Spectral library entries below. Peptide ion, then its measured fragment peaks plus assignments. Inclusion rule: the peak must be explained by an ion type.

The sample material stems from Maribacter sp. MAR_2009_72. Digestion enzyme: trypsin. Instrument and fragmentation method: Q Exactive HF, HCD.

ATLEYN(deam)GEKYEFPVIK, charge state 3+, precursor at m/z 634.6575
136.076 <53> Y immonium
145.097 <76> a2
147.113 <84> y1
155.082 <20> b2-H2O
173.092 <55> b2
187.071 <22> int GE
187.144 <97> int TL-CO
197.129 <35> int PV
215.139 <100> int TL
243.134 <64> int LE
260.197 <68> y2
268.166 <46> b3-H2O
456.319 <56> y4
603.390 <30> y5
605.331 <30> y10++
662.842 <63> y11++
732.434 <23> y6
735.372 <27> y12-H2O++
744.374 <84> y12++
799.894 <29> y13-H2O++
808.897 <36> y13++
865.441 <44> y14++
895.493 <45> y7
1324.681 <29> y11
P(correct): 0.99

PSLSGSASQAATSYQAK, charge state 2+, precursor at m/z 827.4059
129.102 <33> y1-H2O
147.112 <28> y1
157.097 <28> a2
167.081 <65> b2-H2O
185.092 <74> b2
218.149 <36> y2
258.145 <17> int LSG
280.166 <68> b3-H2O
298.176 <31> b3
367.197 <27> b4-H2O
385.208 <29> b4
424.220 <23> b5-H2O
509.272 <31> y4
596.303 <44> y5
697.350 <55> y6
768.383 <57> y7
818.394 <25> prec-H2O++
818.898 <33> prec-NH3++
839.432 <68> y8
950.440 <17> y9-NH3
957.452 <16> b11
967.486 <31> y9
1054.516 <97> y10
1125.555 <56> y11
1212.596 <29> y12
1269.613 <80> y13
1356.632 <100> y14
1469.695 <29> y15
P(correct): 0.99

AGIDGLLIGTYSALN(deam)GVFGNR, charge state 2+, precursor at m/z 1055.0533
171.113 <3> int GI
175.119 <4> y1
242.150 <4> b3
284.197 <9> int GLL
286.140 <14> int GID
346.183 <7> y3
357.177 <9> b4
386.203 <5> a5
396.188 <6> b5-H2O
397.281 <2> int GLLI
399.224 <11> int IDGL
414.198 <15> b5
493.252 <8> y4
499.287 <16> a6
509.272 <10> b6-H2O
527.282 <26> b6
592.322 <2> y5
612.371 <14> a7
622.356 <9> b7-H2O
632.311 <2> y6-NH3
640.366 <23> b7
649.341 <88> y6
725.456 <4> a8
747.342 <4> y7-NH3
753.449 <5> b8
764.368 <31> y7
877.452 <11> y8
948.489 <9> y9
1035.521 <23> y10
1198.585 <19> y11
1299.634 <17> y12
1338.646 <11> y13-H2O
1356.656 <100> y13
1451.732 <5> y14-H2O
1469.739 <45> y14
1564.814 <3> y15-H2O
1582.823 <25> y15
1752.929 <2> y17
P(correct): 0.99

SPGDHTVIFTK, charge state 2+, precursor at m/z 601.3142
84.081 <62> K-NH3 immonium
86.097 <71> L/I immonium
110.071 <23> H immonium
120.081 <43> F immonium
129.102 <100> y1-H2O
130.086 <40> y1-NH3
147.113 <67> y1
157.097 <33> a2
185.092 <19> b2
224.103 <8> b3-H2O
230.150 <15> y2-H2O
248.160 <50> y2
357.140 <15> b4
395.228 <28> y3
423.248 <10> y7++
500.268 <10> y9-H2O++
508.312 <15> y4
509.269 <19> y9++
548.789 <14> y10-H2O++
557.796 <45> y10++
592.307 <40> prec-H2O++
607.381 <8> y5
676.303 <11> b7-H2O
694.317 <16> b7
708.426 <17> y6
789.383 <11> b8-H2O
807.401 <26> b8
845.482 <22> y7
954.458 <19> b9
1017.534 <18> y9
P(correct): 0.99